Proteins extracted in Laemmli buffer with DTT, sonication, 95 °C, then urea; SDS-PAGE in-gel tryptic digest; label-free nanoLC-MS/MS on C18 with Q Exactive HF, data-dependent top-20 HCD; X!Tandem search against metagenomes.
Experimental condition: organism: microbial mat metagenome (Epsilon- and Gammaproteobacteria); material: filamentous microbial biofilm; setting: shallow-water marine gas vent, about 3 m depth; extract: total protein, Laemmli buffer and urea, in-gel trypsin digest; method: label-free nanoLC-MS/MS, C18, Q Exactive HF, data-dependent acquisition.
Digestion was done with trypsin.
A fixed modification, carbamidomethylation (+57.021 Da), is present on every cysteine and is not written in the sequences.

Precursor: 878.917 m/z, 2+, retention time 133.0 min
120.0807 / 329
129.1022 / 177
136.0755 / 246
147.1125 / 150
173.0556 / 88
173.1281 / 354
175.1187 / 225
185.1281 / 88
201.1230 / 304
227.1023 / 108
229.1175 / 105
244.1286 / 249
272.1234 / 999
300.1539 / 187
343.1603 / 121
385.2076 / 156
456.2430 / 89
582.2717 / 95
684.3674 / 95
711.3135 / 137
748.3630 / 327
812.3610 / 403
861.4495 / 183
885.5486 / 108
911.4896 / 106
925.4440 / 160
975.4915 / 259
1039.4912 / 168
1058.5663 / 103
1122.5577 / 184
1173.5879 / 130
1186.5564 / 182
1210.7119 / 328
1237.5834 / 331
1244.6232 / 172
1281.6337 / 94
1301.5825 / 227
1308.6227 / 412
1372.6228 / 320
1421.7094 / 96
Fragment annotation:
120.0807 imm. F
173.0556 b2
175.1187 y1
185.1281 internal IA
244.1286 a3
272.1234 b3
300.1539 internal IAD
385.2076 b4
456.2430 b5
582.2717 y4
711.3135 y5
748.3630 y6-64
812.3610 y6
861.4495 y7-64
925.4440 y7
975.4915 y8-64
1039.4912 y8
1122.5577 y9-64
1186.5564 y9
1237.5834 y10-64
1301.5825 y10
1308.6227 y11-64
1372.6228 y11
1421.7094 y12-64
Proposed sequence: DGVIADFNITEM[Oxidation]M[Oxidation]IR, probability 99%
Calculated mass: 1755.8172 Da
Intensity explained: 69%
Backbone bonds with an ion: 11 of 14
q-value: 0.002
Precursor neutral mass: 1755.819 Da
Order not shown by the fragments: D1-G2, M12-I14